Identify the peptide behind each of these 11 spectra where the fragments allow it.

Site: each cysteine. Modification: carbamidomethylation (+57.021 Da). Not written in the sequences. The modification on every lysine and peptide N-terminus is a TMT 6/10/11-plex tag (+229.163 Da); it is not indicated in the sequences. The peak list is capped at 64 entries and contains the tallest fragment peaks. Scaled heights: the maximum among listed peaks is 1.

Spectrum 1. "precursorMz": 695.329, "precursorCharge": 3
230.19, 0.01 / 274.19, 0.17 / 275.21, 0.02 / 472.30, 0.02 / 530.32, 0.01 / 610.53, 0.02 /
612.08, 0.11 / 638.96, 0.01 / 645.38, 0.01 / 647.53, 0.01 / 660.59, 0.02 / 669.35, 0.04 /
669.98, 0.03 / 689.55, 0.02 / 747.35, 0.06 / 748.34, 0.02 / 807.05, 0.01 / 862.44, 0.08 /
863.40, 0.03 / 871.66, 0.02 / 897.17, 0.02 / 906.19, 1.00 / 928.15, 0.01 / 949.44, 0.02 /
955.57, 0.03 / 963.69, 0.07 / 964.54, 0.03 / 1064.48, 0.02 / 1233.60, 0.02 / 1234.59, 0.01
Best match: IECDDKGDGSCDVR 98%
Modifications: only the fixed ones; Molecular formula: C77[13C]8H140N22[15N]2O32S2; Order not fixed by the main ion series: I1-E2, C3-D4, K6-D12
Fragment annotation:
274.19 y(2)
472.30 b(2)
612.08 y(9)²⁺
669.35 y(10)²⁺
747.35 b(4)
748.34 b(4) iso1
862.44 b(5)
863.40 b(5) iso1
897.17 b(12)-H2O²⁺
906.19 b(12)²⁺
955.57 b(13)²⁺

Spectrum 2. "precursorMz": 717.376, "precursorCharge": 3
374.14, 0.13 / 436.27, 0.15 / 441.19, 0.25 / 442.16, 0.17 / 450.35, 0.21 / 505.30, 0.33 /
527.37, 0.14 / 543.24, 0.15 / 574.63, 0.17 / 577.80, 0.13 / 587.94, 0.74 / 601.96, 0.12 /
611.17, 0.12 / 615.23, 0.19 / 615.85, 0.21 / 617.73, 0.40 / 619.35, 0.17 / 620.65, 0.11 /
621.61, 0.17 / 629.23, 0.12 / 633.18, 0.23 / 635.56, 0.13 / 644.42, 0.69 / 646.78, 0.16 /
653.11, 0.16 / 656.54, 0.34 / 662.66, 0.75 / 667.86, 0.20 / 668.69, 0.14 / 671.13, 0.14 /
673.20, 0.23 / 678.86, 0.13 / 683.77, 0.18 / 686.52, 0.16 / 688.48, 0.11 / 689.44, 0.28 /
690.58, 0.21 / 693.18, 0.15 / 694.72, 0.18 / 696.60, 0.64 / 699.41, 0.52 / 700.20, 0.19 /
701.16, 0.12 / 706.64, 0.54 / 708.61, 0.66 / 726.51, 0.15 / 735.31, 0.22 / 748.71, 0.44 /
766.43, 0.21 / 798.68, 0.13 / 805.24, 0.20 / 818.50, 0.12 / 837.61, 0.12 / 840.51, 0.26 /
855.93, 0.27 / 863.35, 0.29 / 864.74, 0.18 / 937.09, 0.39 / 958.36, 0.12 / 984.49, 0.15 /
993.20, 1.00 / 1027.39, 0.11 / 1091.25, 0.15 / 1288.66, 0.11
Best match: no peptide assigned

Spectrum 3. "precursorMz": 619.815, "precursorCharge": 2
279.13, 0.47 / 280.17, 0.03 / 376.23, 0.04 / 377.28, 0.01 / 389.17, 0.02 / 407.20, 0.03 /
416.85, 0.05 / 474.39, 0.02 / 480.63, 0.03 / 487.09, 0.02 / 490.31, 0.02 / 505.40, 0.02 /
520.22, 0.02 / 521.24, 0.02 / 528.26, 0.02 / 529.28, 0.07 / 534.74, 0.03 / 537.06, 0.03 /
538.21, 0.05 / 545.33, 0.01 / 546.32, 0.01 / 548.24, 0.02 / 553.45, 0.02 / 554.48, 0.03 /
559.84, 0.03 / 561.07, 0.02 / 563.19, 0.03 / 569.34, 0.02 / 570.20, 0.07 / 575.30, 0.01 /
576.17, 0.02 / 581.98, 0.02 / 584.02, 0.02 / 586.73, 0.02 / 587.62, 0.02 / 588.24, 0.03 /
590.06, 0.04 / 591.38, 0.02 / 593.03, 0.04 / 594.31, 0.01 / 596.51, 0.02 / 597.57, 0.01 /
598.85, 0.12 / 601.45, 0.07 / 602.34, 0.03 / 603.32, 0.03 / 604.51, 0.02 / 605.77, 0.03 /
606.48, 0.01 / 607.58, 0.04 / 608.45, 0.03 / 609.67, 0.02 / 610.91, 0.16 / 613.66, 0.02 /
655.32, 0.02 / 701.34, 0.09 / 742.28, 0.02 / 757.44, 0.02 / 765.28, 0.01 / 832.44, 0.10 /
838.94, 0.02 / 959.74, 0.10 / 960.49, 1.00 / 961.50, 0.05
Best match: unknown

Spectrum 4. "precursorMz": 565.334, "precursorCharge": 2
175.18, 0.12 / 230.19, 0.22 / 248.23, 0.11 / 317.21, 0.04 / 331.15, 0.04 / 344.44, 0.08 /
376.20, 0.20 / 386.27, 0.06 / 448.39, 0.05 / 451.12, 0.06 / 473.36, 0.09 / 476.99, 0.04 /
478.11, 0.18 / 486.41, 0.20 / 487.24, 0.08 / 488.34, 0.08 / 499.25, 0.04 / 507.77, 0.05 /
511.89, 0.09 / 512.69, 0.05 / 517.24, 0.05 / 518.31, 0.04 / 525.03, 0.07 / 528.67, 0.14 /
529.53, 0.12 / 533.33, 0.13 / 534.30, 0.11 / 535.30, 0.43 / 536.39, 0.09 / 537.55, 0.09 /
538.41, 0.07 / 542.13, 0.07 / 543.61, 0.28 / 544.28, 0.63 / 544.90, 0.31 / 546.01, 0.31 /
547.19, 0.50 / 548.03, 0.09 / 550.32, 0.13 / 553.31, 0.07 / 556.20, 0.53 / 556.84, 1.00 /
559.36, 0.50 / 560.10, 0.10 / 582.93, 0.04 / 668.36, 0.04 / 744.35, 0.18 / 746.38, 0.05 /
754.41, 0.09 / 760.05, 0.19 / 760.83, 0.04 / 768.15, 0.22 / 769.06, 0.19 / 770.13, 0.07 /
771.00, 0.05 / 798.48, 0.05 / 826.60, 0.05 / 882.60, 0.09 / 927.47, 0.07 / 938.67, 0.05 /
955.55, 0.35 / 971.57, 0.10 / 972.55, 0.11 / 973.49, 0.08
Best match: RGQAALER 80%
Fragment annotation:
175.18 y(1)
344.44 y(6)²⁺
386.27 b(1)
553.31 b(3)-H2O
556.20 parent-H2O²⁺
559.36 y(5)
744.35 y(7)
798.48 a(6)
826.60 b(6)
938.67 b(7)-NH3
955.55 b(7)

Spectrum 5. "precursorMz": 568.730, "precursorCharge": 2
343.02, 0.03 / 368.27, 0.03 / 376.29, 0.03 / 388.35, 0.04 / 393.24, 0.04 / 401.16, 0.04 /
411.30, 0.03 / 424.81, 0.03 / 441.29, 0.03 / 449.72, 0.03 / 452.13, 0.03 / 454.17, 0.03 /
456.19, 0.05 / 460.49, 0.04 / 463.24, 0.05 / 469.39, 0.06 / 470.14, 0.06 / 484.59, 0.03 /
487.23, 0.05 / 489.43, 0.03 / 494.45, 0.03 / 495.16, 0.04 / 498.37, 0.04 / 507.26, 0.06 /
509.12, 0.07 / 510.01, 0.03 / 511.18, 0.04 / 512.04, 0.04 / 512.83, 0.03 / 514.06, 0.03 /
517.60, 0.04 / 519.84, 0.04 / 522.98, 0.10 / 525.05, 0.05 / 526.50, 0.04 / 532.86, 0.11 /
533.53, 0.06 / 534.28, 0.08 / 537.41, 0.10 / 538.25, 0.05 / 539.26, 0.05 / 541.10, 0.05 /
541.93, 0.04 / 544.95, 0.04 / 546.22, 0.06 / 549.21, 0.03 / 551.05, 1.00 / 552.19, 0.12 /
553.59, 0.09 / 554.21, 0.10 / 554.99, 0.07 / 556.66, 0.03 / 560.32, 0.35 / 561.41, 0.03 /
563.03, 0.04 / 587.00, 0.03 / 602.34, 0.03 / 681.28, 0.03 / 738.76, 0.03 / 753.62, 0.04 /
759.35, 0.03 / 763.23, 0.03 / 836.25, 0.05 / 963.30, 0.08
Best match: no peptide assigned

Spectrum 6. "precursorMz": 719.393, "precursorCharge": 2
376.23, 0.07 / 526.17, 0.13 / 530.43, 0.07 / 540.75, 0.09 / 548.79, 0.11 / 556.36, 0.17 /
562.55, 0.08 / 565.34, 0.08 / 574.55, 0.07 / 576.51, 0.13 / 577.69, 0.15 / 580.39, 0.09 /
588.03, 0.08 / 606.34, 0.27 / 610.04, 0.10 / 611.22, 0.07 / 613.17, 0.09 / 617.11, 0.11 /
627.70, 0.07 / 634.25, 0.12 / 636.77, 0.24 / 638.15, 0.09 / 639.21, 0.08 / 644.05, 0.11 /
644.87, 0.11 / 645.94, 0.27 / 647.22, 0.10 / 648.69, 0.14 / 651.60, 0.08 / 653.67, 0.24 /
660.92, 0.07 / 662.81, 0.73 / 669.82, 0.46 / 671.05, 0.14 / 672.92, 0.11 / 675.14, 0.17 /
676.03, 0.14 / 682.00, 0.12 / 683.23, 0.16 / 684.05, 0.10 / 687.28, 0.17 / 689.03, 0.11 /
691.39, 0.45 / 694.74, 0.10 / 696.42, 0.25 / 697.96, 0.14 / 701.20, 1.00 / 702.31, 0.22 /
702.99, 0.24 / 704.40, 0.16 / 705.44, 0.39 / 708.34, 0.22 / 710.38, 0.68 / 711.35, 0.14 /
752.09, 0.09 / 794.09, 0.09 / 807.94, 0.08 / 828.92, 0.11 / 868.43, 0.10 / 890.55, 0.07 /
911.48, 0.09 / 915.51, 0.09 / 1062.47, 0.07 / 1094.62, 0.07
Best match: NIMDVEMK 30%; or GFDGRNGEK 25%
Fragment annotation for the leading candidate:
376.23 y(1)
710.38 parent-H2O²⁺
1062.47 b(7)
1094.62 y(7)

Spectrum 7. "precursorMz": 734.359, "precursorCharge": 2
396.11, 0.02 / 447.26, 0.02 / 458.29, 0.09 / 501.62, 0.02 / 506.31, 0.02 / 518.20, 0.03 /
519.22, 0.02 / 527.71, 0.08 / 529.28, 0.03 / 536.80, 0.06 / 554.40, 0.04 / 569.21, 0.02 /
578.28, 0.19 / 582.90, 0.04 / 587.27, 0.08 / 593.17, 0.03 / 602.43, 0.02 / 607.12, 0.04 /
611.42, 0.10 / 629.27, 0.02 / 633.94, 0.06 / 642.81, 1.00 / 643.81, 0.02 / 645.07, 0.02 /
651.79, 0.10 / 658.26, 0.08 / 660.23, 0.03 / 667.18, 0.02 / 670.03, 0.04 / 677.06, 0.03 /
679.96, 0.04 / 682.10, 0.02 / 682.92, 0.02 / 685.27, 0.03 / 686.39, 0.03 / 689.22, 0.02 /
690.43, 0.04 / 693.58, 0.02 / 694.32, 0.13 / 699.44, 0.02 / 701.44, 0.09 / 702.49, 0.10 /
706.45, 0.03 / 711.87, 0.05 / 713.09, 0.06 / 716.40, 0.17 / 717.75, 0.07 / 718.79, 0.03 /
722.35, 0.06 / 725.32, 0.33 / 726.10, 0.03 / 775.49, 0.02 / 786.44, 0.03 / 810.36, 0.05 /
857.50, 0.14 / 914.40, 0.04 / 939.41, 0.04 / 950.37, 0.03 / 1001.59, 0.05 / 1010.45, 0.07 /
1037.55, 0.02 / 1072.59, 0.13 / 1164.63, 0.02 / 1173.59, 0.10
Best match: no peptide assigned

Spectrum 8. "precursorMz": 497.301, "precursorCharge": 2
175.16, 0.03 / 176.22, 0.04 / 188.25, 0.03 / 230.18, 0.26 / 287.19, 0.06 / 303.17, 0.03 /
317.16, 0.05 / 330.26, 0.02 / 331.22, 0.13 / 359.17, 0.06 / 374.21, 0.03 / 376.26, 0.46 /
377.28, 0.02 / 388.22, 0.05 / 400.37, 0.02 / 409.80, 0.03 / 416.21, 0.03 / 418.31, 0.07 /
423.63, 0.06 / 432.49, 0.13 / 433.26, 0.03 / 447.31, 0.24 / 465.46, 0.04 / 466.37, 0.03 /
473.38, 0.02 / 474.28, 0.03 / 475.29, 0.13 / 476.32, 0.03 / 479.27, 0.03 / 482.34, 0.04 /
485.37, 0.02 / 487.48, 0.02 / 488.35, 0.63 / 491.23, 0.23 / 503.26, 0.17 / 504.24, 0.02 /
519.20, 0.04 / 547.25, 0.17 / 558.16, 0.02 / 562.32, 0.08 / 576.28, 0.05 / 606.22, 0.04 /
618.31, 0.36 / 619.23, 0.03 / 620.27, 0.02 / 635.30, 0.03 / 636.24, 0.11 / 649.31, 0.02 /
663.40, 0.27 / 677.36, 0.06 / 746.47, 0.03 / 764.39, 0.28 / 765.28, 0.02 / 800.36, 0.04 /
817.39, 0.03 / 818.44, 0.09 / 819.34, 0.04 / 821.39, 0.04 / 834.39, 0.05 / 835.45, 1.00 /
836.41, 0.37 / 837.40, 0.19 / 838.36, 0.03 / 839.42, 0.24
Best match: no confident match

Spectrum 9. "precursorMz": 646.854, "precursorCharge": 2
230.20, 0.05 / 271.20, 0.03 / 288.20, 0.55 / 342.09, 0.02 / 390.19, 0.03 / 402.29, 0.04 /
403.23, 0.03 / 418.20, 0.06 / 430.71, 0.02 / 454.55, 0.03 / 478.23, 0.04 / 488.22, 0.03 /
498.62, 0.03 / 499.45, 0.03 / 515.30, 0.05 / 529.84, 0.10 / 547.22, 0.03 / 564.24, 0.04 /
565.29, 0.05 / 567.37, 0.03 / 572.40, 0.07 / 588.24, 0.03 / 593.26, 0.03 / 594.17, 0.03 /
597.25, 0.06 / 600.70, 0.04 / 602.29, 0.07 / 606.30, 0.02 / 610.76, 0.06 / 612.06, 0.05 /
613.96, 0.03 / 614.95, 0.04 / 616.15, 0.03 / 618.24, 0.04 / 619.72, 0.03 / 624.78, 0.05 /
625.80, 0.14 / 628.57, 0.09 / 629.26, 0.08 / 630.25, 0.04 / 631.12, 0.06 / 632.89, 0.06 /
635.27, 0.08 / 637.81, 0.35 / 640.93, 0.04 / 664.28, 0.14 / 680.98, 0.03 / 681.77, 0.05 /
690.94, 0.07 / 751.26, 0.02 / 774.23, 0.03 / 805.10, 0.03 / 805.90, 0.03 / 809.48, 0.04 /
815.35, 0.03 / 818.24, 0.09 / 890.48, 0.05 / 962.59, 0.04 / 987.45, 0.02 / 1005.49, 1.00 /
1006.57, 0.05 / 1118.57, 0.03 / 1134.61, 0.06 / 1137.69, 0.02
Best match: unknown

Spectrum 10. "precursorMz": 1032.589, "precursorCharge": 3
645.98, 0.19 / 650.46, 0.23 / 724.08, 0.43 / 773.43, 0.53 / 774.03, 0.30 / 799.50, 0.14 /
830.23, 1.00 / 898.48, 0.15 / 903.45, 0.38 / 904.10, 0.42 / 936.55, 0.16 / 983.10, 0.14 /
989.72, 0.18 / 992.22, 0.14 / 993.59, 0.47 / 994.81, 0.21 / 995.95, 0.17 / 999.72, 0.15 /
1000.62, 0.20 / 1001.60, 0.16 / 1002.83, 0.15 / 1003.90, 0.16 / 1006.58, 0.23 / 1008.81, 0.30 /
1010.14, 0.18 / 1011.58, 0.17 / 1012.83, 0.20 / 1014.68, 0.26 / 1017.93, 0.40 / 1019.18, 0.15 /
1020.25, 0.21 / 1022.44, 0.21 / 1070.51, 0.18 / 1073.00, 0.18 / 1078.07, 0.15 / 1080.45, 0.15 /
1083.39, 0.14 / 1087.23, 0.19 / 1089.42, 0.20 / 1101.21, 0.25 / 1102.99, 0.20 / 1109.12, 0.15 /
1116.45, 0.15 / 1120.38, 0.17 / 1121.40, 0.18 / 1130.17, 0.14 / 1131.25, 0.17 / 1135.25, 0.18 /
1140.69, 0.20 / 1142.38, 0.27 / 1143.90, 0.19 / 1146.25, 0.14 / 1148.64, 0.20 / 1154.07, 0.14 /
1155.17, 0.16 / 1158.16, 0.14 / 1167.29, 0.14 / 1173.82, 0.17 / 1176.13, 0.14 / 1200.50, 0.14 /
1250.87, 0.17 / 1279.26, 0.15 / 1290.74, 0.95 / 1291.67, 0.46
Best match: GGGSVVIVSSVAGFVLFPSLGPYNVSK 60%
Fragment annotation:
650.46 b(13)²⁺
724.08 b(14)²⁺
773.43 b(15)²⁺
799.50 b(7)
830.23 b(16)²⁺
898.48 b(8)
903.45 b(17)²⁺
936.55 y(6)
993.59 y(7)
1012.83 y(17)²⁺
1290.74 y(10)
1291.67 y(10) iso1

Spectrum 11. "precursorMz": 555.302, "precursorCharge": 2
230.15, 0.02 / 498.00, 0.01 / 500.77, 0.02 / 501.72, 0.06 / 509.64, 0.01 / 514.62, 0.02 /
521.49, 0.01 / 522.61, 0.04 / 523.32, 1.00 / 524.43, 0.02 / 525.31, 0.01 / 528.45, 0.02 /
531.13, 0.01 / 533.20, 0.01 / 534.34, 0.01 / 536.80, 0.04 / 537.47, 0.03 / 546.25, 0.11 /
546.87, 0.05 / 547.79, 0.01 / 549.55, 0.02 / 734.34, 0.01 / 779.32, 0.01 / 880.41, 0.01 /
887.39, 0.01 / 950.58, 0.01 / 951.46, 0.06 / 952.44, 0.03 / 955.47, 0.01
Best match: no peptide assigned

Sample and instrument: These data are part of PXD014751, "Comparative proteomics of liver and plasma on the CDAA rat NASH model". The sample under study is from Rattus norvegicus. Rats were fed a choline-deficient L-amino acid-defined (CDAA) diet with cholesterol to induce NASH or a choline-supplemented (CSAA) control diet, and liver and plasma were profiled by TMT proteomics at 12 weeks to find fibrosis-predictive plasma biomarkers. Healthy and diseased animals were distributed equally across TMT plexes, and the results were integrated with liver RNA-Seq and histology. Proteins were cut into peptides with trypsin. Fragmentation by CID; spectra measured on Orbitrap Fusion Lumos. MS2 resolution: low (0.5 m/z tolerance).